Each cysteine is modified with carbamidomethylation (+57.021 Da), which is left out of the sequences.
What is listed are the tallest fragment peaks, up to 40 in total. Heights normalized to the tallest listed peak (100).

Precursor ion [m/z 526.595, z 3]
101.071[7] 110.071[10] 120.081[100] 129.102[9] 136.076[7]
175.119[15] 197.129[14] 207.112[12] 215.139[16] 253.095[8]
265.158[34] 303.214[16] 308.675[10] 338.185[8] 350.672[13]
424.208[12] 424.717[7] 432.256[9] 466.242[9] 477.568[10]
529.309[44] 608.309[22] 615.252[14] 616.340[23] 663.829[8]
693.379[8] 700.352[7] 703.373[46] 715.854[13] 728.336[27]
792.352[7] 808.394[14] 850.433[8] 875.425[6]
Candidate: FSQHDLFSSPEKR
Match probability: 0.99
Alternative assignments: none
Modifications: none | Explained intensity: 73% | Protein: Thyroglobulin (TG, P01266) | Protein's organism: Homo sapiens | Observed mass: 1576.763 Da | Order not fixed by the main ion series: S2-Q3, H4-D5
Matched peaks: 175.119: y1 | 303.214: y2 | 432.256: y3 | 529.309: y4 | 265.158: y4^2 | 616.340: y5 | 308.675: y5^2 | 703.373: y6 | 608.309: y10^2 | 715.854: y12^2 | 615.252: b5 | 728.336: b6 | 663.829: y11-NH3^2 | 207.112: a2 | 253.095: internal HD | 101.071: Imm-Q | 110.071: Imm-H | 120.081: Imm-F

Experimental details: Source organism: Homo sapiens. The technique used to fragment the peptides was HCD.